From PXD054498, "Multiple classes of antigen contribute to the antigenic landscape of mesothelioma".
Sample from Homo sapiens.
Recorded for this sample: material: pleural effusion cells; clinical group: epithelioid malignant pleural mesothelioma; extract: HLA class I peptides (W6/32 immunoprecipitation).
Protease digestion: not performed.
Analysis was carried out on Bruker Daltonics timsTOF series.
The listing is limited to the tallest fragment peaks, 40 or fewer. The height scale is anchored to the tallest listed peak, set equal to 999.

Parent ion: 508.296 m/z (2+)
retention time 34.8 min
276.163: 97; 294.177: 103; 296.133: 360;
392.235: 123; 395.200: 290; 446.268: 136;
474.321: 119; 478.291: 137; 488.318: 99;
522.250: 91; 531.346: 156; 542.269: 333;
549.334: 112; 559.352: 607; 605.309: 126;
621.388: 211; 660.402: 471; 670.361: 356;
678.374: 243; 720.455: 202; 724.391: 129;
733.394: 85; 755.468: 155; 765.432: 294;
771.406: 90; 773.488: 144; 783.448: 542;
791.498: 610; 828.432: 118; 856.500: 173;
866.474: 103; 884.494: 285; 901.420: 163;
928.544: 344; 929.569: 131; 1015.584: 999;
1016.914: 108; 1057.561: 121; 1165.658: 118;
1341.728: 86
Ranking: {"SHAVFKITL": 0.99}
Modified residues: none
Elemental formula: C48H78N12O12
Theoretical neutral mass: 1014.5862 Da
Intensity explained: 62%
Bond coverage: 8 of 8
From protein: Kinesin-like protein KIF13B (KIF13B, Q9NQT8)
Protein positions: 222-230
Species: Homo sapiens
Precursor neutral mass: 1014.577 Da
Residues the ladder does not order: none
Peak identities:
276.163: 97 n/a; 294.177: 103 n/a; 296.133: 360 b3+;
392.235: 123 b7++; 395.200: 290 b4+; 446.268: 136 int(AVFK);
474.321: 119 y4+; 478.291: 137 n/a; 488.318: 99 int(VFKI);
522.250: 91 n/a; 531.346: 156 n/a; 542.269: 333 b5+;
549.334: 112 n/a; 559.352: 607 n/a; 605.309: 126 n/a;
621.388: 211 y5+; 660.402: 471 n/a; 670.361: 356 b6+;
678.374: 243 n/a; 720.455: 202 y6+; 724.391: 129 n/a;
733.394: 85 n/a; 755.468: 155 n/a; 765.432: 294 b7-H2O+;
771.406: 90 n/a; 773.488: 144 y7-H2O+; 783.448: 542 b7+;
791.498: 610 y7+; 828.432: 118 n/a; 856.500: 173 a8+;
866.474: 103 b8-H2O+; 884.494: 285 b8+; 901.420: 163 n/a;
928.544: 344 y8+; 929.569: 131 n/a; 1015.584: 999 p+;
1016.914: 108 n/a; 1057.561: 121 n/a; 1165.658: 118 n/a;
1341.728: 86 n/a
Looks chimeric with: EPIEAIAKF/2 at m/z 509.28, with y2+ 294.177, y4+ 478.291, y5+ 549.334, y6+ 678.374, b7+ 724.391